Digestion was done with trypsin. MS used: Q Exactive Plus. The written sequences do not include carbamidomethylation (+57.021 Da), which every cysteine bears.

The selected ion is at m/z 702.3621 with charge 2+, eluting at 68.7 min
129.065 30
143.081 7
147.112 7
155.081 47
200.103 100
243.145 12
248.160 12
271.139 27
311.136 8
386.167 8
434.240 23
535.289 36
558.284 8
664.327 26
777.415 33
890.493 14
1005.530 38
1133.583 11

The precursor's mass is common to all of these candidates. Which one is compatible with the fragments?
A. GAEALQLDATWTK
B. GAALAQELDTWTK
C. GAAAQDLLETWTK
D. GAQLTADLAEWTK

Best fit: C
Count the b and y ions that match: 5 for A, 6 for B, 12 for C and 4 for D.

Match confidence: secure
Fragment ions: 200.103 [b3], 1005.530 [y8], 535.289 [y4], 777.415 [y6], 129.065 [b2], 271.139 [b4], 664.327 [y5], 434.240 [y3], 890.493 [y7], 243.145 [a4], 248.160 [y2], 1133.583 [y9], 386.167 [int. AAQD], 558.284 [y9-H2O^2+], 143.081 [int. AA], 147.112 [y1]